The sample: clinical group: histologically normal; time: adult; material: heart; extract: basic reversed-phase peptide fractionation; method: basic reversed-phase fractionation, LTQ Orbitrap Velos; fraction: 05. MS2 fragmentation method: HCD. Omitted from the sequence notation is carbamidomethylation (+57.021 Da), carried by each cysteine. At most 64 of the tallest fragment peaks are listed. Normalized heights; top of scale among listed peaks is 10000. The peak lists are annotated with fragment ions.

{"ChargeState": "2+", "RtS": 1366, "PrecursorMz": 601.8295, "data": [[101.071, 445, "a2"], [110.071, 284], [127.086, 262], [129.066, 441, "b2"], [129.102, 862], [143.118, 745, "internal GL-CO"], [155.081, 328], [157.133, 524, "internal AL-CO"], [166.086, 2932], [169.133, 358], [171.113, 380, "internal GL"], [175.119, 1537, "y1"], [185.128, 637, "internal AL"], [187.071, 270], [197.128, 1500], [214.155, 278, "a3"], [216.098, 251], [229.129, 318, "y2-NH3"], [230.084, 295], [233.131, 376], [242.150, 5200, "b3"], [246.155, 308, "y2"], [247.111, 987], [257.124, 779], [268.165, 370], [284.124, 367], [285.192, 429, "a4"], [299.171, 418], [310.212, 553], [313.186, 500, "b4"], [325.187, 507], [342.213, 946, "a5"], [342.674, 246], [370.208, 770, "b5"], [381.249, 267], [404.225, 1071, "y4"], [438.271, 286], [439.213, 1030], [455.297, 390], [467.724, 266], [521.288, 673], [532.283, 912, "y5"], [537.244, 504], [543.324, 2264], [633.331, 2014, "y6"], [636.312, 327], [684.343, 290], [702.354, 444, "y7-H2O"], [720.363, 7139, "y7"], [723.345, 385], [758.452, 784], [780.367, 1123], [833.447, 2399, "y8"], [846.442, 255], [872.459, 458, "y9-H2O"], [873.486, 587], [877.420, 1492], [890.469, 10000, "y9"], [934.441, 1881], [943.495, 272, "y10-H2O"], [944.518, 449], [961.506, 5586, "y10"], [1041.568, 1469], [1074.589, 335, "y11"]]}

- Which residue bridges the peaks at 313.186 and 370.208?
  gap=57.022; residue=glycine (G); residue mass=57.021

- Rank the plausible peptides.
  GALAGLSTQGTAR (prob. 99%)